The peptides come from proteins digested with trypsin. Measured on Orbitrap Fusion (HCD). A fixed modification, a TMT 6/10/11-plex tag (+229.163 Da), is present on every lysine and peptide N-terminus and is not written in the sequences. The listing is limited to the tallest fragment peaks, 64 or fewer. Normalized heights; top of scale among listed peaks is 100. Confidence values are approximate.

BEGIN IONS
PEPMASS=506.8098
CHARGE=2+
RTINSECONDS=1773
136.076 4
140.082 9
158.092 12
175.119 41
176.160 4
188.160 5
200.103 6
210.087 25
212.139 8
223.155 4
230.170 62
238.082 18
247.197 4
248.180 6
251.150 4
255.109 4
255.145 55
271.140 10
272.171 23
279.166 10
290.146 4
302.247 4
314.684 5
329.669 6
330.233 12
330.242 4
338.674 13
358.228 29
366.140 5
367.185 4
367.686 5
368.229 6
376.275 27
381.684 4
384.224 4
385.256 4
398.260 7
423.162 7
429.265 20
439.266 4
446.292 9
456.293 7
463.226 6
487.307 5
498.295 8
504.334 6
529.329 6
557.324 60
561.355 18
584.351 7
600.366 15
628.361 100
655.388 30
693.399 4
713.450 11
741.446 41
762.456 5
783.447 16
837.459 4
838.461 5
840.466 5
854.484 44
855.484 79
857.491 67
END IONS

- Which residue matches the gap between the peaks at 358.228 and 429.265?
  The distance between the peaks is 71.037, which fits the residue mass of alanine (A), 71.037.

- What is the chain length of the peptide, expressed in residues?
  Residues: 7.

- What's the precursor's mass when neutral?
  1011.605 Da, the result of (m/z minus 1.00728) times 2.

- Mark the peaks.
  y1 (175.119); y2 (272.171); y3 (385.256); y4 (456.293); y5 (584.351); y6 (655.388); b1 (358.228); b2 (429.265); b3 (557.324); b4 (628.361); b5 (741.446); y1-NH3 (158.092); y2-NH3 (255.145); y3-NH3 (368.229); y4-NH3 (439.266); a1 (330.233); a3 (529.329); a4 (600.366); a5 (713.450); precursor-NH3^2+ (498.295); internal-AQ (200.103); internal-AQA (271.140); internal-AQAL (384.224); cleaved tag (230.170)

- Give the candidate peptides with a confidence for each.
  {"QAQALPR": "secure"}

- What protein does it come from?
  LP18708p (nocte, Q9W2U7), residues 926 to 932.

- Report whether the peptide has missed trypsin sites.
  Missed cleavages: none.

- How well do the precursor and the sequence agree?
  The computed m/z is 506.8087; the error is therefore +2.2 ppm.

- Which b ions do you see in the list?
  b1, b2, b3, b4 and b5.